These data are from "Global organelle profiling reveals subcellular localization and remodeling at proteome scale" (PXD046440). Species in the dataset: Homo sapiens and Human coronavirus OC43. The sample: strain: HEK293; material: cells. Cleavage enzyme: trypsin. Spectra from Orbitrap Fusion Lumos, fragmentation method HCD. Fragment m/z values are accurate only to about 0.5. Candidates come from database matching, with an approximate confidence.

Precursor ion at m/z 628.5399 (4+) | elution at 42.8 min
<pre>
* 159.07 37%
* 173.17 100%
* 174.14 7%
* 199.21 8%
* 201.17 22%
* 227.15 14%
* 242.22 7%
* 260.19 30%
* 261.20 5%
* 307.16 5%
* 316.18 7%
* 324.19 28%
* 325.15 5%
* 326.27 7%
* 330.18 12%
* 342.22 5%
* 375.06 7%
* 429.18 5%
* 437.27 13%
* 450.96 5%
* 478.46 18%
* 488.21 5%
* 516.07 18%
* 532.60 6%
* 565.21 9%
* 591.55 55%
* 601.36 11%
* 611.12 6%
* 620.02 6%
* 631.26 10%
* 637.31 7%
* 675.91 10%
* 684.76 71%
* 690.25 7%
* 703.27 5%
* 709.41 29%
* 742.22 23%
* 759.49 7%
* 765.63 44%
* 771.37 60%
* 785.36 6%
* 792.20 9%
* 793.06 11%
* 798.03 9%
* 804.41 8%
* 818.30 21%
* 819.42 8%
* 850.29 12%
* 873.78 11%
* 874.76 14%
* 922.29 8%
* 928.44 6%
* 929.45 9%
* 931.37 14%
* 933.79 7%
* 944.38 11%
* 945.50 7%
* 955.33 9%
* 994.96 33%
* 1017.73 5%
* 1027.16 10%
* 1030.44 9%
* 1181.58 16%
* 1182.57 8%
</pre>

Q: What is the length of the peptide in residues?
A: Number of residues: 20.

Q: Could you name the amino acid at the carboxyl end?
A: K (lysine).

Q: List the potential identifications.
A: TVWHLQYTDWPEHGC[Carbamidomethyl]PEDLK
Probability correct: 0.99
Alternatives: none found

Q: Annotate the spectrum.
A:
- 260.19: y2
- 601.36: y5
- 818.30: y7
- 955.33: y8
- 478.46: y8++
- 1181.58: y10
- 591.55: y10++
- 684.76: y11++
- 742.22: y12++
- 792.20: y13++
- 873.78: y14++
- 709.41: y17+++
- 771.37: y18+++
- 804.41: y19+++
- 201.17: b2
- 637.31: b5
- 928.44: b7
- 242.22: y2-H2O
- 173.17: a2
- 159.07: imm(W)
- 819.42: y7 M+1
- 1182.57: y10 M+1

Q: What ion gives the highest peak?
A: The signal at m/z 173.17 is annotated a2: the first 2 residues (TV), charge 1+, minus CO.

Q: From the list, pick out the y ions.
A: y2, y5, y7, y8, y10, y11, y12, y13, y14, y17, y18 and y19.

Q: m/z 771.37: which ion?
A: It is y18+++ at m/z 771.37: the last 18 residues (WHLQYTDWPEHGCPEDLK), charge 3+.